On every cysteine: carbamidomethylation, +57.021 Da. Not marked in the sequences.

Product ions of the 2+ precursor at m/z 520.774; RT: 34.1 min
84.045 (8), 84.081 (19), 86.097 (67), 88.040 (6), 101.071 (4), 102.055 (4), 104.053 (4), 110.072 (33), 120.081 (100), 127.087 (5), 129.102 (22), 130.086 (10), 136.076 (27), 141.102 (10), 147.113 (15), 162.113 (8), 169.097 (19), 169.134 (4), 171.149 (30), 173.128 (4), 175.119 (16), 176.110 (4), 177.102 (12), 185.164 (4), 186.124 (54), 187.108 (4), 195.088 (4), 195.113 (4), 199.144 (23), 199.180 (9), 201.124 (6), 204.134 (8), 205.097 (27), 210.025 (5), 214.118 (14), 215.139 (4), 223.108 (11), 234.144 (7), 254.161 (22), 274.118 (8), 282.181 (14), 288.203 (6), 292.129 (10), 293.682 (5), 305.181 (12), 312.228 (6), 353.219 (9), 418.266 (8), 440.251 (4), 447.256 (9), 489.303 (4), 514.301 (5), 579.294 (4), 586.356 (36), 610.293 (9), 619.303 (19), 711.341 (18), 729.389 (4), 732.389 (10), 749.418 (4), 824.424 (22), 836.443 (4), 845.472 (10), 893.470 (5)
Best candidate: FGSYPALASK
Certainty: 99%
Mods: none
Intensity explained: 53%
Bond coverage: 9 of 9
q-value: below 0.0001
Neutral mass: 1039.533 Da
Matched peaks: 147.113 y(1) +K | 234.144 y(2) +S | 305.181 y(3) +A | 418.266 y(4) +L | 489.303 y(5) +A | 586.356 y(6) +P | 293.682 y(6)²⁺ | 749.418 y(7) +Y | 836.443 y(8) +S | 893.470 y(9) +G | 205.097 b(2) +FG | 292.129 b(3) +S | 129.102 y(1)-H2O | 130.086 y(1)-NH3 | 732.389 y(7)-NH3 | 274.118 b(3)-H2O | 177.102 a(2) | 141.102 int PA-CO | 169.097 int PA | 282.181 int PAL | 353.219 int PALA | 440.251 int PALAS | 84.081 K-NH3 immonium | 86.097 L/I immonium | 120.081 F immonium | 136.076 Y immonium

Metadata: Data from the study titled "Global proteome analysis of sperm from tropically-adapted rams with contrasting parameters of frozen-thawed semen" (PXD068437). The sample originates from Ovis aries. Experimental condition: strain: hair sheep. Protease: trypsin. The measurements were made on Q Exactive Plus.